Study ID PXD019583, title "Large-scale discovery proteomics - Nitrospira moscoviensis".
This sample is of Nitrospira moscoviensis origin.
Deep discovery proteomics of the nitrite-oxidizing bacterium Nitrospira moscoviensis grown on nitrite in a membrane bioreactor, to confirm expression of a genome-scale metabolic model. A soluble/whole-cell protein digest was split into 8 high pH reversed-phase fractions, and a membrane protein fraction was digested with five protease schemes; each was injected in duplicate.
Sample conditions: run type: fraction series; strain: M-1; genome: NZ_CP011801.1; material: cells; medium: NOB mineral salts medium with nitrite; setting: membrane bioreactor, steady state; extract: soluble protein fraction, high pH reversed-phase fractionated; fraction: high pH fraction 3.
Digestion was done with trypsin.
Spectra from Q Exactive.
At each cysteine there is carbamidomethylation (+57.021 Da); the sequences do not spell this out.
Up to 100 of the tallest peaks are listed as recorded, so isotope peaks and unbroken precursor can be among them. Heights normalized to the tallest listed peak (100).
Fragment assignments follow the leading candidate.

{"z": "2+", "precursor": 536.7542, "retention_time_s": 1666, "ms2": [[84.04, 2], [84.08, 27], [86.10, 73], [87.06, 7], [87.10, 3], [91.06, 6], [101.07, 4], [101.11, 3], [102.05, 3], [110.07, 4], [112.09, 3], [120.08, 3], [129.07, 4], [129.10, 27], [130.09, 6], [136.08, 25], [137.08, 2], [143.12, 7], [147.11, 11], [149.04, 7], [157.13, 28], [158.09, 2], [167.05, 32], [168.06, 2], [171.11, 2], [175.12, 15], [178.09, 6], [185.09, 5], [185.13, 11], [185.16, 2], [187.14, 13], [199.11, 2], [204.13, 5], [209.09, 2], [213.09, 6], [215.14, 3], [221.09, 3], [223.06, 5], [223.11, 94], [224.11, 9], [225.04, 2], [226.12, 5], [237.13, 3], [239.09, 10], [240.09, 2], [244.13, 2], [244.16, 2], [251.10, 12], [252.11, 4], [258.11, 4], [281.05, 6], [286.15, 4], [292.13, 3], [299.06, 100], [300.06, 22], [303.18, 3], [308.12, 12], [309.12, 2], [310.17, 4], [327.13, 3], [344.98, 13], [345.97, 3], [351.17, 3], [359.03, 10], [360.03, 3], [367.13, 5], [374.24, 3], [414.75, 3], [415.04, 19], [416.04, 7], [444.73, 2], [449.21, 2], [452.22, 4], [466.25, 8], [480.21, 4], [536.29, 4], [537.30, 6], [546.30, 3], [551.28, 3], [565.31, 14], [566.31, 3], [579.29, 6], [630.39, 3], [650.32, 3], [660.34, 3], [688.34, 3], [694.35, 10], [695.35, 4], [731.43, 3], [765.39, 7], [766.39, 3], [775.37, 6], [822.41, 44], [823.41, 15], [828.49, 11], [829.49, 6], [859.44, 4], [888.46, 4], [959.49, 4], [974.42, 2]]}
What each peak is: 84.04 imm(E-H2O); 101.07 imm(Q); 102.05 imm(E); 112.09 imm(R-NH3); 136.08 imm(Y); 137.08 imm(Y) isotope; 158.09 y1-NH3; 175.12 y1; 223.11 a2; 224.11 a2 isotope; 240.09 internal GAE-H2O; 251.10 b2; 252.11 b2 isotope; 258.11 internal GAE; 286.15 y2-NH3; 292.13 internal YGA; 303.18 y2; 308.12 b3; 309.12 b3 isotope; 449.21 y3-NH3; 565.31 y4; 566.31 y4 isotope; 694.35 y5; 695.35 y5 isotope; 765.39 y6; 766.39 y6 isotope; 822.41 y7; 823.41 y7 isotope
Assignment: SYGAEVYQR
Chance of being right: 99%
Modifications: none | Precursor error: -4.4 ppm | Matched intensity: 32% | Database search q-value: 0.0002 | Source protein: Uncharacterized protein (NITMOv2_3622, A0A0K2GGQ1) | Location: 52-60 | Protein's organism: Nitrospira moscoviensis | Residues whose order the peaks leave open: S1-Y2, V6-Y7
Probably mixed in: LALDNHVYK/2 at m/z 536.79, with 147.11 y1; 185.13 b2; 310.17 y2; 546.30 y4; 660.34 y5; 775.37 y6; 888.46 y7; 959.49 y8